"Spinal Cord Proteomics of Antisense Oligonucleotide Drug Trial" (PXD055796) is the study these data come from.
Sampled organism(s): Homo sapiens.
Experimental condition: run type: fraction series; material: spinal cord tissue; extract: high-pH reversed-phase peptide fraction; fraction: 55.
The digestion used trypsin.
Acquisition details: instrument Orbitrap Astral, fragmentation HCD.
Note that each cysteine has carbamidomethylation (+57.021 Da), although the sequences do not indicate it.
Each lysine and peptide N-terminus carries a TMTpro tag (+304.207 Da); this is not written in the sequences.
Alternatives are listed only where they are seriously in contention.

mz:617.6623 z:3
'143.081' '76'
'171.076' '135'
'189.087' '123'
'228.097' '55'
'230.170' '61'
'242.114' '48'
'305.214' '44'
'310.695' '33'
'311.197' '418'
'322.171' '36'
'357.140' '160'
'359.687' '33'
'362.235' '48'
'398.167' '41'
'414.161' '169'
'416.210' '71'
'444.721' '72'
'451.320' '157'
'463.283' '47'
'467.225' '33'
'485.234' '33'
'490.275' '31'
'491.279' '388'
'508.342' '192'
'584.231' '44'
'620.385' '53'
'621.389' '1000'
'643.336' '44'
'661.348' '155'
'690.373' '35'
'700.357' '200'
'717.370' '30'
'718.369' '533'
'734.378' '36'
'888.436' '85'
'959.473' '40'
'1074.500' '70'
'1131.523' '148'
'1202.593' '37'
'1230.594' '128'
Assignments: y(1) +K 451.320 | y(2) +G 508.342 | y(3) +P[Oxidation] 621.389 | y(3)^2 311.197 | b(1) +G 362.235 | b(2) +E 491.279 | b(4) +P[Oxidation]G 661.348 | b(5) +G 718.369 | b(7) +P[Oxidation]G 888.436 | b(8) +A 959.473 | b(9) +D 1074.500 | b(10) +G 1131.523 | b(11) +V 1230.594 | b(4)-H2O 643.336 | b(5)-H2O 700.357 | a(2) 463.283 | a(5) 690.373 | a(11) 1202.593 | internal P[Oxidation]G-CO 143.081 | internal P[Oxidation]G 171.076 | internal P[Oxidation]GG 228.097 | internal P[Oxidation]GA 242.114 | internal EP[Oxidation]GG 357.140 | internal P[Oxidation]GGP[Oxidation]G 398.167 | internal P[Oxidation]GADG 414.161 | cleaved tag 305.214
Call: GEP[Oxidation]GGP[Oxidation]GADGVP[Oxidation]GK
Posterior probability: 0.75